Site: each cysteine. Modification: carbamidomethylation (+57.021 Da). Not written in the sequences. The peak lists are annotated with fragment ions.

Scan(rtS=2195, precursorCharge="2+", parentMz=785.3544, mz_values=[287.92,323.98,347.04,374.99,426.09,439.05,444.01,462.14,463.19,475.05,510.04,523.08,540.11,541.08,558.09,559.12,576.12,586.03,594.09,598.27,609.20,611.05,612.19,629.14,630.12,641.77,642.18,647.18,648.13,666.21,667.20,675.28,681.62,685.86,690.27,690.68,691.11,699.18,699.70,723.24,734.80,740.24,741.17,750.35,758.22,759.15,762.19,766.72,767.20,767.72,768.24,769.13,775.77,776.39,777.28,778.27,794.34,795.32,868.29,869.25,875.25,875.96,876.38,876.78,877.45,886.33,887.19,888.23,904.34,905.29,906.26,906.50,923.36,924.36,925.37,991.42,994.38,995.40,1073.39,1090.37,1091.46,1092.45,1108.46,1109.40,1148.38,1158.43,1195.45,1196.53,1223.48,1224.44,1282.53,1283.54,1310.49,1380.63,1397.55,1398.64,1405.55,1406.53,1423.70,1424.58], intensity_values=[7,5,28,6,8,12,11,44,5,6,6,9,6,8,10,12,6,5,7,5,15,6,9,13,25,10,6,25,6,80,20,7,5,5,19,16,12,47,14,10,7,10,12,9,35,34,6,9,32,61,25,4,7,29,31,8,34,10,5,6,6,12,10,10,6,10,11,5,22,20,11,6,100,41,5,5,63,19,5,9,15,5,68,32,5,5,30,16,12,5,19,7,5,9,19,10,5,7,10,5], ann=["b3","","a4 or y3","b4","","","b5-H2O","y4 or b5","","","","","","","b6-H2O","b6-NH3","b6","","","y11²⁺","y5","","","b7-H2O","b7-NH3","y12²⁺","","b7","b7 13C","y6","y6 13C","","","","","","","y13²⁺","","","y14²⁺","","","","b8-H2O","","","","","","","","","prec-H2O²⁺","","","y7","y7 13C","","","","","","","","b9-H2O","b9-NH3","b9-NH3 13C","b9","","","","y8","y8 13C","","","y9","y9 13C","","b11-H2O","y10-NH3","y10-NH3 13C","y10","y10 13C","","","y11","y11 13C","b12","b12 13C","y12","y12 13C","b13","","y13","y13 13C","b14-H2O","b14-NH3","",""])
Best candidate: TADSSNAEQGFDSLK
Confidence: 99%
Formula: C64H100N18O28 | Calculated mass: 1568.6954 Da | Share of listed intensity explained: 64% | Bonds covered: 12 of 14 | Residues whose order the peaks leave open: F11-D12, L14-K15

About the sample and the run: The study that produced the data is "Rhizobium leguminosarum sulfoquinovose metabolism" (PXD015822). Biological source: Rhizobium cf. leguminosarum. Recorded for this sample: material: whole cell lysate; treatment: sulfoquinovose. Proteins were subjected to digestion with trypsin. Instrument: LTQ Orbitrap Elite, CID. Fragment m/z values are accurate only to about 0.5.